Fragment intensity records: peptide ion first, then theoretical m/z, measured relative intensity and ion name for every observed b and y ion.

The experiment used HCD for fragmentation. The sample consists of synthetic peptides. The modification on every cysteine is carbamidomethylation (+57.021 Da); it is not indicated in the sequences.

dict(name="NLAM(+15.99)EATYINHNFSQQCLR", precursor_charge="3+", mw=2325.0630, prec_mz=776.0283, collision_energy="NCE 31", mz=[175.119, 228.134, 288.203, 299.171, 446.207, 448.234, 576.292, 595.280, 652.302, 704.351, 708.844, 790.375, 791.383, 840.899, 876.418, 938.451, 940.939, 1014.457, 1049.975, 1052.494, 1189.553, 1303.596, 1416.680], I=[54, 100, 14, 53, 10, 17, 33, 18, 29, 25, 26, 32, 63, 41, 47, 46, 37, 25, 31, 79, 33, 54, 20], annotation=["y1", "b2", "y2", "b3", "b4", "y3", "y4", "y9++", "y10++", "y5", "y11++", "y12++", "y6", "y13++", "y14++", "y7", "y15++", "y16++", "y17++", "y8", "y9", "y10", "y11"])

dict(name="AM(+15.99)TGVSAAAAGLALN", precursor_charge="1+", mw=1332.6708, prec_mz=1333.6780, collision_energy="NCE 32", mz=[133.061, 219.080, 246.145, 317.182, 320.127, 377.149, 476.217, 563.249, 634.286, 705.324, 776.361, 847.398, 904.419, 1017.503, 1088.541], I=[16, 48, 24, 15, 32, 63, 100, 37, 68, 78, 74, 42, 67, 36, 18], annotation=["y1", "b2", "y2", "y3", "b3", "b4", "b5", "b6", "b7", "b8", "b9", "b10", "b11", "b12", "b13"])

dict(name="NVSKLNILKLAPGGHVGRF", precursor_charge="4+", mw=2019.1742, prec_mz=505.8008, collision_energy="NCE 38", mz=[166.086, 214.119, 276.149, 301.151, 308.172, 322.187, 336.682, 365.193, 379.209, 380.221, 385.232, 413.720, 449.238, 469.289, 478.277, 505.780, 531.319, 542.330, 569.828, 574.018, 603.028, 615.336, 626.370, 656.373, 672.358, 729.379, 739.933, 769.457, 796.475, 826.432, 882.541, 897.469, 1010.553, 1138.648, 1251.732], I=[19, 13, 1, 2, 13, 1, 8, 11, 27, 7, 1, 100, 24, 12, 33, 4, 3, 4, 11, 2, 3, 6, 5, 7, 8, 23, 4, 4, 3, 68, 1, 22, 14, 4, 1], annotation=["y1", "b2", "y8+++", "b3", "y5++", "y2", "y6++", "y7++", "y3", "y11+++", "b7++", "y8++", "y9++", "b14+++", "y4", "y10++", "y15+++", "b5", "y11++", "y16+++", "y17+++", "y5", "y12++", "b6", "y6", "y7", "y14++", "b7", "y15++", "y8", "b8", "y9", "y10", "y11", "y12"])

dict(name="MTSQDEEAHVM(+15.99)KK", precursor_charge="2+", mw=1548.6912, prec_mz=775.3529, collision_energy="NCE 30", mz=[147.113, 233.095, 275.208, 422.243, 521.312, 658.370, 659.309, 709.833, 729.408, 858.450, 987.493, 1029.394, 1102.520, 1128.463, 1317.610], I=[18, 74, 24, 32, 34, 19, 100, 34, 33, 22, 58, 22, 53, 26, 28], annotation=["y1", "b2", "y2", "y3", "y4", "y5", "y11++", "y12++", "y6", "y7", "y8", "b9", "y9", "b10", "y11"])

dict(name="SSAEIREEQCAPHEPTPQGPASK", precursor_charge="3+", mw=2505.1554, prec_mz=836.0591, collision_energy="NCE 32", mz=[147.113, 175.071, 234.145, 305.182, 375.151, 402.235, 459.256, 515.744, 574.788, 595.759, 623.315, 644.336, 684.367, 748.333, 785.415, 812.855, 861.381, 867.399, 882.468, 902.421, 911.905, 1011.511, 1024.461, 1030.480, 1052.971, 1137.016, 1148.569, 1166.553, 1190.511, 1245.622, 1261.548, 1495.659, 1624.702], I=[10, 4, 26, 3, 8, 17, 33, 5, 8, 9, 28, 4, 48, 56, 7, 78, 8, 3, 100, 13, 30, 21, 23, 14, 32, 6, 10, 4, 10, 17, 60, 4, 8], annotation=["y1", "b2", "y2", "y3", "b4", "y4", "y5", "b9++", "y11++", "b10++", "y12++", "b6", "y7", "b13++", "y8", "b14++", "b15++", "y16++", "y9", "b8", "b16++", "y10", "b18++", "b9", "b19++", "b21++", "y11", "y21++", "b10", "y12", "b11", "b13", "b14"])

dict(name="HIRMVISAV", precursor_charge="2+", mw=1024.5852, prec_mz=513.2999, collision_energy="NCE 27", mz=[118.086, 189.123, 251.150, 276.155, 319.184, 375.726, 389.239, 407.251, 419.242, 454.760, 538.292, 637.360, 750.444, 775.449, 837.476, 888.534, 908.513], I=[21, 28, 9, 11, 17, 45, 3, 2, 77, 100, 2, 22, 43, 22, 35, 16, 37], annotation=["y1", "y2", "b2", "y3", "b5++", "b6++", "y4", "b3", "b7++", "b8++", "b4", "b5", "b6", "y7", "b7", "y8", "b8"])

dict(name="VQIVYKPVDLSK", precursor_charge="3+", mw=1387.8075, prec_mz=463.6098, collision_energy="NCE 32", mz=[147.113, 228.134, 234.145, 329.692, 341.218, 347.229, 393.740, 440.287, 462.256, 475.271, 524.805, 561.324, 581.348, 645.377, 658.377, 786.472, 949.535, 1048.604], I=[12, 54, 16, 10, 12, 17, 9, 1, 13, 9, 16, 6, 21, 4, 100, 22, 31, 10], annotation=["y1", "b2", "y2", "y6++", "b3", "y3", "y7++", "b4", "y4", "y8++", "y9++", "y5", "y10++", "y11++", "y6", "y7", "y8", "y9"])

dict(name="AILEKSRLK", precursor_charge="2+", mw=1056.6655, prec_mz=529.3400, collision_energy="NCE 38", mz=[147.113, 185.128, 252.169, 260.197, 298.213, 316.216, 380.737, 399.745, 416.298, 427.255, 437.279, 493.821, 503.330, 631.425, 642.382, 760.468, 798.483, 873.552, 986.636], I=[6, 52, 1, 3, 9, 8, 9, 4, 5, 1, 37, 9, 46, 71, 1, 85, 3, 100, 2], annotation=["y1", "b2", "y4++", "y2", "b3", "y5++", "y6++", "b7++", "y3", "b4", "y7++", "y8++", "y4", "y5", "b6", "y6", "b7", "y7", "y8"])

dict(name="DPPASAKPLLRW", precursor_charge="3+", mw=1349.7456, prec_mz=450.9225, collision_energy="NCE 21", mz=[205.097, 213.087, 310.140, 334.174, 342.713, 361.198, 381.177, 406.761, 439.243, 442.279, 468.209, 474.282, 485.795, 521.314, 539.246, 569.840, 587.366, 618.367, 667.341, 684.419, 812.514, 883.551, 970.583], I=[1, 10, 1, 1, 4, 1, 1, 1, 6, 1, 1, 1, 4, 6, 1, 100, 1, 1, 1, 4, 1, 1, 1], annotation=["y1", "b2", "b3", "b7++", "y5++", "y2", "b4", "y6++", "b9++", "y7++", "b5", "y3", "y8++", "y9++", "b6", "y10++", "y4", "y11++", "b7", "y5", "y6", "y7", "y8"])

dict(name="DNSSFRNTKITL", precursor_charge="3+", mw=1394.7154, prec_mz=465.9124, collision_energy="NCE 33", mz=[132.102, 230.077, 233.150, 317.109, 346.234, 423.264, 474.329, 496.798, 540.314, 583.830, 640.852, 689.419], I=[60, 32, 100, 3, 4, 7, 4, 28, 15, 34, 2, 2], annotation=["y1", "b2", "y2", "b3", "y3", "y7++", "y4", "y8++", "y9++", "y10++", "y11++", "y6"])

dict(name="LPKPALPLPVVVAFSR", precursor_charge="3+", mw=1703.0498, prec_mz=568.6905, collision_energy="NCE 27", mz=[175.119, 211.144, 262.151, 290.166, 310.710, 339.239, 339.700, 359.237, 409.219, 415.779, 436.292, 437.761, 464.305, 480.257, 494.303, 507.329, 513.839, 542.829, 563.373, 579.325, 612.908, 620.413, 648.426, 678.393, 683.416, 717.466, 747.464, 777.462, 795.990, 830.550, 874.515, 987.599, 1026.671, 1084.651, 1125.739], I=[2, 6, 2, 2, 1, 2, 2, 36, 15, 22, 2, 100, 16, 35, 1, 7, 16, 3, 11, 47, 3, 25, 1, 55, 1, 13, 1, 16, 4, 61, 67, 2, 7, 1, 3], annotation=["y1", "b2", "y2", "y5++", "b6++", "b3", "y6++", "b7++", "y3", "b8++", "b4", "y8++", "b9++", "y4", "y9++", "b5", "b10++", "y10++", "b11++", "y5", "b12++", "b6", "b13++", "y6", "y13++", "b7", "y14++", "y7", "y15++", "b8", "y8", "y9", "b10", "y10", "b11"])

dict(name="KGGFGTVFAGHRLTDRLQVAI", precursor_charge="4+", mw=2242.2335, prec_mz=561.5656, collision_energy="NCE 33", mz=[132.102, 186.124, 203.139, 447.235, 530.272, 548.283, 647.351, 648.018, 681.041, 689.899, 704.720, 725.418, 798.952, 848.486], I=[98, 7, 24, 13, 28, 47, 49, 30, 36, 40, 33, 100, 100, 16], annotation=["y1", "b2", "y2", "b5", "b11++", "b6", "b7", "b18+++", "b19+++", "y12++", "b20+++", "y13++", "y14++", "y15++"])

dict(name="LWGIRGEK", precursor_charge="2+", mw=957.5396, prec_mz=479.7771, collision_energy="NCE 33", mz=[147.113, 276.155, 300.171, 330.195, 333.177, 357.192, 406.724, 423.235, 489.278, 602.362, 626.377, 659.383, 683.399, 812.441, 845.463], I=[5, 1, 10, 1, 2, 2, 1, 26, 2, 4, 1, 100, 1, 4, 33], annotation=["y1", "y2", "b2", "y6++", "y3", "b3", "b7++", "y7++", "y4", "y5", "b5", "y6", "b6", "b7", "y7"])

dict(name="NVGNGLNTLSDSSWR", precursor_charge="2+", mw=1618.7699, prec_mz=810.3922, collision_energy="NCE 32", mz=[175.119, 214.119, 271.140, 361.198, 385.183, 442.204, 448.230, 535.262, 555.289, 650.289, 737.321, 753.371, 850.405, 951.453, 1065.496, 1178.580, 1235.601, 1349.644, 1406.666], I=[21, 54, 12, 10, 4, 3, 8, 70, 3, 25, 89, 4, 44, 56, 100, 18, 47, 15, 75], annotation=["y1", "b2", "b3", "y2", "b4", "b5", "y3", "y4", "b6", "y5", "y6", "y14++", "y7", "y8", "y9", "y10", "y11", "y12", "y13"])